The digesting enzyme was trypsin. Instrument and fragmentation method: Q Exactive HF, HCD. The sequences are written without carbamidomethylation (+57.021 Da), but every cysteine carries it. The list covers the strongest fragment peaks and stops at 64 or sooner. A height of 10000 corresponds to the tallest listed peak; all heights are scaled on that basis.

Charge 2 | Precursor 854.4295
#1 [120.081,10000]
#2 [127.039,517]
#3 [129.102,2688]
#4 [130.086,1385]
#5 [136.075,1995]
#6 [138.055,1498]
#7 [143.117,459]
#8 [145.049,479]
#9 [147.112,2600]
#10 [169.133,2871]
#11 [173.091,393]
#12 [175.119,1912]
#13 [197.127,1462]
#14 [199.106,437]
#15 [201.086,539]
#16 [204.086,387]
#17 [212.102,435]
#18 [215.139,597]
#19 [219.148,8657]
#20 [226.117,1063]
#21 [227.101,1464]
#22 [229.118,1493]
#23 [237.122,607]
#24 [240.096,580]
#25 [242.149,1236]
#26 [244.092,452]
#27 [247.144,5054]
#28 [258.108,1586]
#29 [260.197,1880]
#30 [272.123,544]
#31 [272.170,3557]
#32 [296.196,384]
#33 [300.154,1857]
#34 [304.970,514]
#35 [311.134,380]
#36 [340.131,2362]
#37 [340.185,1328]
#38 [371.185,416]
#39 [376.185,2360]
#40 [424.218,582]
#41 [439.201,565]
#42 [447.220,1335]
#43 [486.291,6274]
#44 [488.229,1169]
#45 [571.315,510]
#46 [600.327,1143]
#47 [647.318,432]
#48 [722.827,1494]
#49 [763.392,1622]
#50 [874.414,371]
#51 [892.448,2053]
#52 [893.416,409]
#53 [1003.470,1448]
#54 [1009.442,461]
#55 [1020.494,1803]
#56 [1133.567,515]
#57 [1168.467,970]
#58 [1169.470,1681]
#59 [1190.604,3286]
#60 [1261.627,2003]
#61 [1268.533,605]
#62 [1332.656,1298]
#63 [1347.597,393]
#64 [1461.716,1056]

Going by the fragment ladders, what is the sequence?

Precursor at m/z 854.4295 and 2+, hence neutral mass 1706.844 Da.

y series, read from the C-terminus, beginning at water plus a proton (19.018):
y1 147.112: +128.094 = K
y2 260.197: +113.085 = L/I
y4 486.291: +226.094 = a gap (could be E + P, in either order)
y5 600.327: +114.036 = N
y6 763.392: +163.065 = Y
y7 892.448: +129.056 = E
y8 1020.494: +128.046 = Q
y9 1133.567: +113.073 = L/I
y10 1190.604: +57.037 = G
y11 1261.627: +71.023 = A
y12 1332.656: +71.029 = A
y13 1461.716: +129.060 = E
What remains between the final y ion and the whole peptide (MH+)? 246.14 = a gap (could be F + V, in either order)

With a proton (1.007) as the starting point, the b ladder from the N-terminus reads:
b2 247.144: +246.137 = a gap (could be F + V, in either order)
b3 376.185: +129.041 = E
b4 447.220: +71.035 = A

These singly charged ions give only part of the sequence: [246.137]EAAGLQEYN[226.094]LK. L = Leu or Ile.

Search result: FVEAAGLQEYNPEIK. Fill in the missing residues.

FV weighs 246.137, for the gap of 246.137.
PE weighs 226.095, for the gap of 226.094.
The whole peptide comes to 1706.852 Da, against 1706.844 measured.

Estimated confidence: 99%
Fragment matches:
120.081  immonium F
129.102  y1-H2O
130.086  y1-NH3
136.075  immonium Y
147.112  y1
173.091  EA-CO internal
199.106  PE-CO internal
201.086  EA internal
212.102  NP internal
219.148  a2
227.101  PE internal
229.118  VE internal
240.096  QE-H2O internal
242.149  LQ internal
247.144  b2
258.108  QE internal
260.197  y2
272.123  EAA internal
300.154  VEA internal
340.185  PEI internal
376.185  b3
447.220  b4
486.291  y4
600.327  y5
763.392  y6
874.414  y7-H2O
892.448  y7
1003.470  y8-NH3
1020.494  y8
1133.567  y9
1190.604  y10
1261.627  y11
1332.656  y12
1461.716  y13